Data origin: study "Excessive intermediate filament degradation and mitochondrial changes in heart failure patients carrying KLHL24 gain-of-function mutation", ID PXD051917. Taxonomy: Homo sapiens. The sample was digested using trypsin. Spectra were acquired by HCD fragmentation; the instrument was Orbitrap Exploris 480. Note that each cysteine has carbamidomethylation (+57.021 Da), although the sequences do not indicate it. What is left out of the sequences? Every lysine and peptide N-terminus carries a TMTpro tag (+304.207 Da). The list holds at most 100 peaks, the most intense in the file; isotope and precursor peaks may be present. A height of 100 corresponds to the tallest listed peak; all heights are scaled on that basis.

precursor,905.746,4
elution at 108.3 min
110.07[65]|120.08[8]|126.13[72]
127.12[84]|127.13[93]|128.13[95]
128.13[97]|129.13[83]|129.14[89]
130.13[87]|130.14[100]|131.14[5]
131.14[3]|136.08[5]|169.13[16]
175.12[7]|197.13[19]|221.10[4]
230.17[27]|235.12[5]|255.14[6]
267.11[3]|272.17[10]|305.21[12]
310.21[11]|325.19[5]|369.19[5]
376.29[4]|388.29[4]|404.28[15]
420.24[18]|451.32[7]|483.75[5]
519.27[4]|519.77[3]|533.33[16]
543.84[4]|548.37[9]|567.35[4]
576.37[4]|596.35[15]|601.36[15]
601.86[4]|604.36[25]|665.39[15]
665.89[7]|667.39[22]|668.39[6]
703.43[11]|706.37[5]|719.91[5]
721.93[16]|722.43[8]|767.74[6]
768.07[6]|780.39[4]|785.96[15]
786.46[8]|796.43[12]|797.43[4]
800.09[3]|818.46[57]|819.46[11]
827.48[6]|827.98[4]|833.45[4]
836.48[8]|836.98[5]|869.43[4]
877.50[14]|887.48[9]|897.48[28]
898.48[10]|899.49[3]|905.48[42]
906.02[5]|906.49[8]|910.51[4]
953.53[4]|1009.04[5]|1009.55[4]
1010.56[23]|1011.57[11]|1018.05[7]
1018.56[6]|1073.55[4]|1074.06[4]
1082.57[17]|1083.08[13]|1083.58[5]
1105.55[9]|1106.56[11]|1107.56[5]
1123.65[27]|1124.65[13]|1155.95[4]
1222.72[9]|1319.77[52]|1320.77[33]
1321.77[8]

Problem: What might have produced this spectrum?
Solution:
1. VYSKDQLQTFSEEHPVLLTEAPLNPR (0.99)

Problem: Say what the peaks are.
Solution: 175.12 (y_1), 272.17 (y_2), 596.35 (y_5), 667.39 (y_6), 796.43 (y_7), 897.48 (y_8), 1010.56 (y_9), 1123.65 (y_10), 1222.72 (y_11), 1319.77 (y_12), 404.28 (b_1), 567.35 (b_2), 543.84 (b_4²⁺), 601.36 (b_5²⁺), 665.39 (b_6²⁺), 721.93 (b_7²⁺), 785.96 (b_8²⁺), 836.48 (b_9²⁺), 953.53 (b_11²⁺), 1018.05 (b_12²⁺), 1082.57 (b_13²⁺), 767.74 (b_14³⁺), 800.09 (b_15³⁺), 255.14 (y_2-NH3), 369.19 (y_3-NH3), 719.91 (y_13-H2O²⁺), 827.48 (b_9-H2O²⁺), 1009.04 (b_12-H2O²⁺), 376.29 (a_1), 169.13 (internal PV-CO), 197.13 (internal PV), 235.12 (internal HP), 267.11 (internal EH), 310.21 (internal PVL), 325.19 (internal PLN), 110.07 (imm H), 120.08 (imm F), 136.08 (imm Y), 305.21 (cleaved tag), 126.13 (reporter ion), 127.12 (reporter ion), 127.13 (reporter ion), 128.13 (reporter ion), 128.13 (reporter ion), 129.13 (reporter ion), 129.14 (reporter ion), 130.13 (reporter ion), 130.14 (reporter ion), 131.14 (reporter ion), 131.14 (reporter ion), 601.86 (b_5²⁺ isotope), 665.89 (b_6²⁺ isotope), 668.39 (y_6 isotope), 722.43 (b_7²⁺ isotope), 768.07 (b_14³⁺ isotope), 786.46 (b_8²⁺ isotope), 797.43 (y_7 isotope), 827.98 (b_9-H2O²⁺ isotope), 836.98 (b_9²⁺ isotope), 898.48 (y_8 isotope), 899.49 (y_8 2nd isotope), 1009.55 (b_12-H2O²⁺ isotope), 1011.57 (y_9 isotope), 1018.56 (b_12²⁺ isotope), 1083.08 (b_13²⁺ isotope), 1083.58 (b_13²⁺ 2nd isotope), 1124.65 (y_10 isotope), 1320.77 (y_12 isotope), 1321.77 (y_12 2nd isotope)

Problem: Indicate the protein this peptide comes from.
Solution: Alpha-centractin (ACTR1A, P61163), residues 93 to 118.